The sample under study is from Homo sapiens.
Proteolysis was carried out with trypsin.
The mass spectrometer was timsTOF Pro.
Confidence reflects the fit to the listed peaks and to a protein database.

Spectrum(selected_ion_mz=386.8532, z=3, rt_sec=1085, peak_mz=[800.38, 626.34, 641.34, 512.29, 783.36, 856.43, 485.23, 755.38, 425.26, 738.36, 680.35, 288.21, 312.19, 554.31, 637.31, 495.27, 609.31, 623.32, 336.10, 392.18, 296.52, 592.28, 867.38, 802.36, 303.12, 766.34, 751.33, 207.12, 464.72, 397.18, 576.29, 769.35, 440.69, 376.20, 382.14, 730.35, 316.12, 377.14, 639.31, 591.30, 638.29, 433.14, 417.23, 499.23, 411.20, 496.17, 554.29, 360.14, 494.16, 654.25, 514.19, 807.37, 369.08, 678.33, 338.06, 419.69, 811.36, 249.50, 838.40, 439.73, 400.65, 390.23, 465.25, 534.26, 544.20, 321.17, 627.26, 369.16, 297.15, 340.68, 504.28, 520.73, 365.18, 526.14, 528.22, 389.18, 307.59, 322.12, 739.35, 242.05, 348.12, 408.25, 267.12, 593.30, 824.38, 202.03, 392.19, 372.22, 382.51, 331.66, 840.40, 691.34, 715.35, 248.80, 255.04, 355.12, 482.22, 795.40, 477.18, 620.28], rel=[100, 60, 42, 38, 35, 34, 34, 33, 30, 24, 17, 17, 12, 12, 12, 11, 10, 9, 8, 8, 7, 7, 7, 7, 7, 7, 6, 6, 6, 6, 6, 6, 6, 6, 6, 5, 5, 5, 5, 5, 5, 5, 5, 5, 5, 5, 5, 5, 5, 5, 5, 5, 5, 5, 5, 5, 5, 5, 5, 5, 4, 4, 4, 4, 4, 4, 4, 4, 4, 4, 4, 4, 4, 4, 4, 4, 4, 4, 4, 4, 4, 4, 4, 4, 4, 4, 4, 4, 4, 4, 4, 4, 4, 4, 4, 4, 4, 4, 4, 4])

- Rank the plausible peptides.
    TAWC(+71.04)NSHLR (99%)

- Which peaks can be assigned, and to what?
  288.21: y_2 +LR, 425.26: y_3 +H, 512.29: y_4 +S, 626.34: y_5 +N, 800.38: y_6 +C(+71.04), 495.27: y_4-NH3, 609.31: y_5-NH3, 783.36: y_6-NH3, 392.18: y_6-NH3++, 485.23: y_7-NH3++

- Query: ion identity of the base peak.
  The peak at m/z 800.38 is the ion y_6, which here means the last 6 residues (CNSHLR), charge 1+.

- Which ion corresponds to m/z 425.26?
  That's y_3 at m/z 425.26, in other words the last 3 residues (HLR), charge 1+.

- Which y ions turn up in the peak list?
  y2, y3, y4, y5 and y6.

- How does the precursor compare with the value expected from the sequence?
  Theoretical m/z 386.8539; mass error -1.9 ppm.